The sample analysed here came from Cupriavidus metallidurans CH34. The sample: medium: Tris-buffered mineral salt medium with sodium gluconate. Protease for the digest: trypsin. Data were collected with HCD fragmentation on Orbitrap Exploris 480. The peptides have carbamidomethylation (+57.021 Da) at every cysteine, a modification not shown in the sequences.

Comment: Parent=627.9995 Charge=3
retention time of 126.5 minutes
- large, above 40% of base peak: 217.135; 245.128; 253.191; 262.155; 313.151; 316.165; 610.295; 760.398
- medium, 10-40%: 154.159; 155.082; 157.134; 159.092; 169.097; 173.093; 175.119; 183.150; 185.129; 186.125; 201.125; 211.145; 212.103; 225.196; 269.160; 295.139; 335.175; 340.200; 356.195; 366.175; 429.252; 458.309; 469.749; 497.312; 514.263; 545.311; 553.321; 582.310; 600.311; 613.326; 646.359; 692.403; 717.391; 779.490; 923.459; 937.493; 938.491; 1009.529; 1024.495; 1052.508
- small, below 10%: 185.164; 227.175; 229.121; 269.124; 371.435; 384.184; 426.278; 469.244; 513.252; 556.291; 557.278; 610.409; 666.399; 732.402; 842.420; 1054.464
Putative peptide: LREDVFYELATPLMGK [99%]
Modified residues: none; Chemical formula: C86H136N20O25S; Theoretical neutral mass: 1880.9706 Da; Mass error: +3.2 ppm; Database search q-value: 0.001; Protein: Enzyme required for production of the extracellular factor (EF) 3-hydroxypalmitic acid methyl ester (3-OH PAME) (phcB, Q1LJ51); Protein positions: 183-198; Residues the ladder does not order: L1-D4, P12-L13, M14-K16
Matched peaks:
186.125,y2-H2O
335.175,y3
514.263,b4
545.311,y5
610.295,b10-NH3^2+
613.326,b5
646.359,y6
717.391,y7
732.402,a6
760.398,b6
923.459,b7
1052.508,b8